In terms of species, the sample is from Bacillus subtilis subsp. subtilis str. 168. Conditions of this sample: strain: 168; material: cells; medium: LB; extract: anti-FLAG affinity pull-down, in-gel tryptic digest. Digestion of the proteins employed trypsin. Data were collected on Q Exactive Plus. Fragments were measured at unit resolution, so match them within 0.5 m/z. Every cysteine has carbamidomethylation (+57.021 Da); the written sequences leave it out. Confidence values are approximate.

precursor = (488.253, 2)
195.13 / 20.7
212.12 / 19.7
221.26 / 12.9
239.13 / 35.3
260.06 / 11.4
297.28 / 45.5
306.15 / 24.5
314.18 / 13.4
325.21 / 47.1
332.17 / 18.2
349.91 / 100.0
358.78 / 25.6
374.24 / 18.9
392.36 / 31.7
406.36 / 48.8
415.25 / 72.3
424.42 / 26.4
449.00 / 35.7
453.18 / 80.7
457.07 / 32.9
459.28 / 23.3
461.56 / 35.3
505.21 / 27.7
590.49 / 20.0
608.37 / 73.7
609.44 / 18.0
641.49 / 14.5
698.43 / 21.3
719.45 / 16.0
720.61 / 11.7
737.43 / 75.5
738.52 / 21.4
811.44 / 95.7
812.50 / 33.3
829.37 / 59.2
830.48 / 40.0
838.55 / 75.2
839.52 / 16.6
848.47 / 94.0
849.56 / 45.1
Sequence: HTQ[+0.9840]HPGGLK (very strong)
Mods: deamidation on Q3
Formula: C42H66N14O13
Explained intensity: 46%
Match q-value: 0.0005
Protein match: Large ribosomal subunit protein uL13 (rplM, P70974)
Protein positions: 78-86
Taxon: Bacillus subtilis
Marked peaks:
b2-H2O	221.26
b2	239.13
y2	260.06
b7++	358.78
y4	374.24
b8++	415.25
b4	505.21
y6	608.37
y6 isotope	609.44
y7	737.43
y7 isotope	738.52
b8-H2O	811.44
b8-H2O isotope	812.50
b8	829.37
b8 isotope	830.48
y8	838.55
y8 isotope	839.52